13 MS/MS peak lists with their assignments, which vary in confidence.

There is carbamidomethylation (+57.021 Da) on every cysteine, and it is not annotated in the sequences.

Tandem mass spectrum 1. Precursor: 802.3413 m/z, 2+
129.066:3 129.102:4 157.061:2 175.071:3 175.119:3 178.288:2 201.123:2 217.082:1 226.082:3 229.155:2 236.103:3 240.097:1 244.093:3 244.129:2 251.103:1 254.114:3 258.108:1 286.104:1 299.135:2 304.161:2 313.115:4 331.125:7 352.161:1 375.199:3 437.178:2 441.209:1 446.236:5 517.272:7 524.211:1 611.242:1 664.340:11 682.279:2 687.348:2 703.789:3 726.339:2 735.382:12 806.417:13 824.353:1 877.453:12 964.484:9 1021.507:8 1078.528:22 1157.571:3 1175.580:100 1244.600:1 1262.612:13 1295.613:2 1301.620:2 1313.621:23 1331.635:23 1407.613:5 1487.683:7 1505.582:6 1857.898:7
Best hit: SSS(ph)SPGGSAAAFAAAER, 60%; alternatively SSSS(ph)PGGSAAAFAAAER, 35%
The peaks do not settle the modification site.
Explained peaks, taking the likeliest candidate: 157.061 (b2-H2O), 175.071 (b2), 175.119 (y1), 244.093 (b3-H3PO4), 299.135 (int SPGG), 304.161 (y2), 331.125 (b4-H3PO4), 375.199 (y3), 441.209 (int PGGSAA), 446.236 (y4), 517.272 (y5), 664.340 (y6), 735.382 (y7), 806.417 (y8), 877.453 (y9), 964.484 (y10), 1021.507 (y11), 1078.528 (y12), 1157.571 (y13-H2O), 1175.580 (y13), 1244.600 (y14-H2O), 1262.612 (y14), 1331.635 (y15-H3PO4)

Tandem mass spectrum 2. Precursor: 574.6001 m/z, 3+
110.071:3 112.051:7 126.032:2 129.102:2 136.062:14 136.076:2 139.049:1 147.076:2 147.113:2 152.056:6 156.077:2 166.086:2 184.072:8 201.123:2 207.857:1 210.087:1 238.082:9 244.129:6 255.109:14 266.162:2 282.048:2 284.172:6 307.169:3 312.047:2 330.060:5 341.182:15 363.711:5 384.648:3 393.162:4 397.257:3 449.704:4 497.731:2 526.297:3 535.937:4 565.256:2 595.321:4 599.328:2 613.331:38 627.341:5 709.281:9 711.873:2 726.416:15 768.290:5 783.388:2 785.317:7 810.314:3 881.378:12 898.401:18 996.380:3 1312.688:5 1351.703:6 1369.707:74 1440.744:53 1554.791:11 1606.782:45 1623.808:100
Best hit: S(ph)NAGDRSDLLSEIHK, 99%
Explained peaks: 110.071 (Imm-H), 129.102 (y1-H2O), 147.113 (y1), 184.072 (b2-H3PO4), 201.123 (int LS), 255.109 (b3-H3PO4), 266.162 (y2-H2O), 282.048 (b2), 284.172 (y2), 307.169 (y5++), 363.711 (y6++), 393.162 (b8-H3PO4++), 397.257 (y3), 449.704 (b9-H3PO4++), 526.297 (y4), 595.321 (y5-H2O), 599.328 (y10++), 613.331 (y5), 711.873 (y13-H2O++), 726.416 (y6), 785.317 (b8-H3PO4), 898.401 (b9-H3PO4), 996.380 (b9), 1312.688 (y11), 1351.703 (y12-H2O), 1369.707 (y12), 1440.744 (y13), 1554.791 (y14)

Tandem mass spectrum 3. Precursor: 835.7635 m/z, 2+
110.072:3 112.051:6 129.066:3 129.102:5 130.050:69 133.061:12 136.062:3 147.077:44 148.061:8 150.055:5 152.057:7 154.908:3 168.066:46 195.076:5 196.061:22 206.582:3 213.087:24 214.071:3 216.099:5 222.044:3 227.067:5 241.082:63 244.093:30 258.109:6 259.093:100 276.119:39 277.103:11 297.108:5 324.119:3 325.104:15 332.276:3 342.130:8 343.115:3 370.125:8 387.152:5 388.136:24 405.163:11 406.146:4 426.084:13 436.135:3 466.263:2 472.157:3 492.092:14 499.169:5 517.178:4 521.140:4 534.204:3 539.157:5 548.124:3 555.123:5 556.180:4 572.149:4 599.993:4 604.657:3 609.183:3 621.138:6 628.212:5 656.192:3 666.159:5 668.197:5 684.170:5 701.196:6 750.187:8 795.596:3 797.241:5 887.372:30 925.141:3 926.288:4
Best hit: EDT(ph)ES(ph)DGWDEEAK, 60%
Explained peaks: 129.102 (y1-H2O), 227.067 (b2-H2O), 426.084 (b3), 555.123 (b4)

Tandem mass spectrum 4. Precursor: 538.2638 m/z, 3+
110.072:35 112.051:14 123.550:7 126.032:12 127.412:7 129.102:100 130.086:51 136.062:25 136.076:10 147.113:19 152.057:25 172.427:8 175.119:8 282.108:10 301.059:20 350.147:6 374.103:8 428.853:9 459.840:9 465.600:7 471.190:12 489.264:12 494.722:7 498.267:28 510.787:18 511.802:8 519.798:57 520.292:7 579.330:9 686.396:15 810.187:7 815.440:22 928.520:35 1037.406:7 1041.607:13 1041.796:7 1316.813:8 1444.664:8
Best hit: KS(ph)M(ox)ELLENRPTAK, 90%
Explained peaks: 129.102 (y1-H2O), 130.086 (y1-NH3), 147.113 (y1), 686.396 (y6), 815.440 (y7), 928.520 (y8), 1041.607 (y9)

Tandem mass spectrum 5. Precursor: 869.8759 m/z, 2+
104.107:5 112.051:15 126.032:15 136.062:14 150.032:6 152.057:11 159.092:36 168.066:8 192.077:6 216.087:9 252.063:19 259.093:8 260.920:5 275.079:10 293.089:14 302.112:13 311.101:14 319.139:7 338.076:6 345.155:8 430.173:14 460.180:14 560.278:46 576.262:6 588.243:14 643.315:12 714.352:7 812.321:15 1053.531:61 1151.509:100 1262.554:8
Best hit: SAWDQPEIAT(ph)PSNSR, 90%
Explained peaks: 159.092 (Imm-W), 302.112 (int WD), 345.155 (b3), 430.173 (int WDQ), 460.180 (b4), 560.278 (y5), 576.262 (y10++), 588.243 (b5), 643.315 (y6-H3PO4), 714.352 (y7-H3PO4), 812.321 (y7), 1053.531 (y10-H3PO4), 1151.509 (y10), 1262.554 (y11-NH3)

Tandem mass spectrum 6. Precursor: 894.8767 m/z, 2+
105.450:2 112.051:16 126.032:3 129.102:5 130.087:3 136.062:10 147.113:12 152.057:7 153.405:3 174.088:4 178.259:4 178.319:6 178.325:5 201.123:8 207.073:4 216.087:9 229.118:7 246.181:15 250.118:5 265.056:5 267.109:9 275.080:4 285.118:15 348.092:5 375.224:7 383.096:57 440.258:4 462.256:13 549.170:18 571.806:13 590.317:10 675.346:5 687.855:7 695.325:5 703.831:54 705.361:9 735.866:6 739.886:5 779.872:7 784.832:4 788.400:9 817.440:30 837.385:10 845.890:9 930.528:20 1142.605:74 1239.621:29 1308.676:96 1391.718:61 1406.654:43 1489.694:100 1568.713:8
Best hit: NS(ph)TPS(ph)PDLLNQSEVK, 90%; alternatively NST(ph)PS(ph)PDLLNQSEVK, 5%
The peaks do not settle the modification site.
Explained peaks, taking the likeliest candidate: 129.102 (y1-H2O), 130.087 (y1-NH3), 147.113 (y1), 201.123 (int DL-CO), 229.118 (int DL), 246.181 (y2), 285.118 (b3-H3PO4), 375.224 (y3), 383.096 (b3), 462.256 (y4), 549.170 (b5-H3PO4), 571.806 (y10++), 590.317 (y5), 695.325 (y12-NH3++), 703.831 (y12++), 705.361 (y13-H3PO4++), 817.440 (y7), 845.890 (parent-H3PO4++), 930.528 (y8), 1142.605 (y10), 1308.676 (y12-H3PO4), 1406.654 (y12), 1489.694 (y13-H2O)

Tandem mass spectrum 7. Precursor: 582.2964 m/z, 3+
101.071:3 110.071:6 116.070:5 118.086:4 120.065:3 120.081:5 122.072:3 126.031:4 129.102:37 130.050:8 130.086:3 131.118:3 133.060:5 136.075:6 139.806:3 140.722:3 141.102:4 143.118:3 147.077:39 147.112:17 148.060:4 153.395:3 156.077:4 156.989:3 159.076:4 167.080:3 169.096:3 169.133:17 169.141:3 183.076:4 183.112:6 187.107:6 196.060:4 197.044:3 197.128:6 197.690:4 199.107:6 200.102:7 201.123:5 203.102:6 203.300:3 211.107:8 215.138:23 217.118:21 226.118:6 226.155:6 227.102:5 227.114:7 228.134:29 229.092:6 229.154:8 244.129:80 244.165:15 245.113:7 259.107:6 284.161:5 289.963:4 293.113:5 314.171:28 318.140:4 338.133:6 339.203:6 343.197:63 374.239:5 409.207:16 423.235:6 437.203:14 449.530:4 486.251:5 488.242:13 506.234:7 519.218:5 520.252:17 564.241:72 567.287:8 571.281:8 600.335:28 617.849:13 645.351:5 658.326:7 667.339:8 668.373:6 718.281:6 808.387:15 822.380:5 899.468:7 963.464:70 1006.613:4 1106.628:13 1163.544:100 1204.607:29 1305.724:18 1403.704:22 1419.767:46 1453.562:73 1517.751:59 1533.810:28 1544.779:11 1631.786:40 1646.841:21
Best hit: LNNAQARPLS(ph)PEVQK, 98%
Explained peaks: 101.071 (Imm-Q), 129.102 (y1-H2O), 130.086 (y1-NH3), 147.112 (y1), 211.107 (b2-NH3), 228.134 (b2), 374.239 (y3), 486.251 (y4-NH3), 567.287 (y9++), 600.335 (y5), 617.849 (y11-H3PO4++), 658.326 (y11-NH3++), 1106.628 (y10-H3PO4), 1204.607 (y10), 1305.724 (y12-H3PO4), 1403.704 (y12), 1419.767 (y13-H3PO4), 1517.751 (y13), 1533.810 (y14-H3PO4), 1631.786 (y14)

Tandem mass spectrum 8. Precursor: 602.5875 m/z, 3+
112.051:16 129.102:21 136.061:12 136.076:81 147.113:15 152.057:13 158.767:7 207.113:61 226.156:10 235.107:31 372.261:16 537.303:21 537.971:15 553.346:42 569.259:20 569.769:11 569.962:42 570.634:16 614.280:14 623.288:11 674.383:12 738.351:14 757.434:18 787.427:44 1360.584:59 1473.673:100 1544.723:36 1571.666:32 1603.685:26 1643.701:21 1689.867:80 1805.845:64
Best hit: YALDES(ph)DEESNTPKK, 90%
Explained peaks: 129.102 (y1-H2O), 136.076 (Imm-Y), 147.113 (y1), 207.113 (a2), 226.156 (int PK), 235.107 (b2), 372.261 (y3), 623.288 (y11-H3PO4++), 674.383 (y6), 1360.584 (y12-H3PO4), 1473.673 (y13-H3PO4)

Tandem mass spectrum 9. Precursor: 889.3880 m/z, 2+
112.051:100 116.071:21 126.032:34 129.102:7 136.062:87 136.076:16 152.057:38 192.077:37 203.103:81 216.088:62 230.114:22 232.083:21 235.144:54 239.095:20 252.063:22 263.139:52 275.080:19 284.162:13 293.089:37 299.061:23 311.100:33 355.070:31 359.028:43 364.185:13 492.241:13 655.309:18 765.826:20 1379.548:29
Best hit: YVTQYS(ph)KEENGPVSP, 85%; alternatively YVTQY(ph)SKEENGPVSP, 15%
The peaks do not settle the modification site.
Explained peaks, taking the likeliest candidate: 116.071 (y1), 136.076 (Imm-Y), 203.103 (y2), 235.144 (a2), 263.139 (b2), 284.162 (y3-H2O), 364.185 (b3), 492.241 (b4), 655.309 (b5), 1379.548 (b11)

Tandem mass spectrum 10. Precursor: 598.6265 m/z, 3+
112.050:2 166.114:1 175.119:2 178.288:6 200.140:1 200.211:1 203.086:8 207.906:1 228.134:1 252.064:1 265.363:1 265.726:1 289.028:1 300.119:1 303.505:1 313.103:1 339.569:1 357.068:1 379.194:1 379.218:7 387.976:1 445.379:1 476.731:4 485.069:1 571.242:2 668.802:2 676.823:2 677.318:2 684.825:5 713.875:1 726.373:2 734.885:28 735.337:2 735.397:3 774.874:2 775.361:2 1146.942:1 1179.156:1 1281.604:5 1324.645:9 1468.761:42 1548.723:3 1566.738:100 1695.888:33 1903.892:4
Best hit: GGIPTSSRNS(ph)PISERR, 70%; alternatively GGIPTSS(ph)RNSPISERR, 15%; alternatively GGIPTS(ph)SRNSPISERR, 5%
The peaks do not settle the modification site.
Explained peaks, taking the likeliest candidate: 166.114 (y2++), 175.119 (y1), 200.140 (a3), 228.134 (b3), 379.218 (y6++), 684.825 (y11++), 734.885 (y13-H3PO4++), 775.361 (y13-NH3++), 1281.604 (y10), 1468.761 (y13-H3PO4), 1548.723 (y13-H2O), 1566.738 (y13)

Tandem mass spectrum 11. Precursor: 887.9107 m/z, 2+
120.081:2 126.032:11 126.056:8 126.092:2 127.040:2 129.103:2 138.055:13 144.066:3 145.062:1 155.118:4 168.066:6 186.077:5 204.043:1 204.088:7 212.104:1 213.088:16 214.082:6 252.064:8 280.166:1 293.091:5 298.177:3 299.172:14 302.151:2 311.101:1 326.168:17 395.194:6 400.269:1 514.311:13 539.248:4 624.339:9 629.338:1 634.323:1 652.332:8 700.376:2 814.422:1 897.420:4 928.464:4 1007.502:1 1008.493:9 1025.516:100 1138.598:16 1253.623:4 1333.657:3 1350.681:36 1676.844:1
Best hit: SGS(ph)LPDIPNNADNRPK, 75%; alternatively S(ph)GSLPDIPNNADNRPK, 25%
The peaks do not settle the modification site.
Explained peaks, taking the likeliest candidate: 129.103 (y1-H2O), 145.062 (b2), 212.104 (int PN), 213.088 (int PD), 214.082 (b3-H3PO4), 400.269 (y3), 514.311 (y4), 539.248 (b6-H3PO4), 629.338 (y5), 652.332 (b7-H3PO4), 700.376 (y6), 814.422 (y7), 928.464 (y8), 1007.502 (y9-H2O), 1008.493 (y9-NH3), 1025.516 (y9), 1138.598 (y10), 1253.623 (y11), 1333.657 (y12-NH3), 1350.681 (y12)

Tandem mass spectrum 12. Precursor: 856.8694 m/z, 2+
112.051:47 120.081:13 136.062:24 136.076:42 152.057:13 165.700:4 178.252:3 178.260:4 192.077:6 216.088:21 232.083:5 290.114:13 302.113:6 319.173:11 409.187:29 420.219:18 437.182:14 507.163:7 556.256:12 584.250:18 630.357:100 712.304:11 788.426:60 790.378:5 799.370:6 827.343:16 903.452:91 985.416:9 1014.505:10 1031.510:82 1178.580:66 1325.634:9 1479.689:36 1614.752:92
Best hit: YS(ph)GFFQDGTPLTGSR, 99%
Explained peaks: 120.081 (Imm-F), 136.076 (Imm-Y), 290.114 (b3-H3PO4), 319.173 (y3), 420.219 (y4), 437.182 (b4-H3PO4), 584.250 (b5-H3PO4), 630.357 (y6), 712.304 (b6-H3PO4), 788.426 (y8), 827.343 (b7-H3PO4), 903.452 (y9), 1031.510 (y10), 1178.580 (y11)

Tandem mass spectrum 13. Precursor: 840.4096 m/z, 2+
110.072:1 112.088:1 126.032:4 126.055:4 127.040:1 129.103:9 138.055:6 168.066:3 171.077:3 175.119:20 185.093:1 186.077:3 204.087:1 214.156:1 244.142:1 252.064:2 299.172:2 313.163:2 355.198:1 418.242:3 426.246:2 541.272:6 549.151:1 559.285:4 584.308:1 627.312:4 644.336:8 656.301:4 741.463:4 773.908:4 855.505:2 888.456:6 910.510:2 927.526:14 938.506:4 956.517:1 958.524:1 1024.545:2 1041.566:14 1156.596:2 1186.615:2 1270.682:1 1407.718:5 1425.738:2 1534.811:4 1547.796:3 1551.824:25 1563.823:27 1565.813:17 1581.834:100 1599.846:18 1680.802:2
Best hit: RSS(ph)LDNGLIPEKDR, 90%; alternatively RS(ph)SLDNGLIPEKDR, 10%
The peaks do not settle the modification site.
Explained peaks, taking the likeliest candidate: 112.088 (Imm-R-NH3), 175.119 (y1), 244.142 (b2), 313.163 (b3-H3PO4), 355.198 (int PEK), 418.242 (y3), 426.246 (b4-H3PO4), 541.272 (b5-H3PO4), 627.312 (y5-NH3), 644.336 (y5), 910.510 (y8-NH3), 927.526 (y8), 938.506 (b9-H3PO4), 1024.545 (y9-NH3), 1041.566 (y9), 1156.596 (y10), 1407.718 (b13-H3PO4), 1425.738 (y13-H3PO4)

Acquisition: The sample was sourced from Exaiptasia diaphana. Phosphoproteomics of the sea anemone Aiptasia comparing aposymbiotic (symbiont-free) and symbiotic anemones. The protease here was trypsin. Processing: isotope clusters collapsed and converted to charge 1; other peaks left as measured.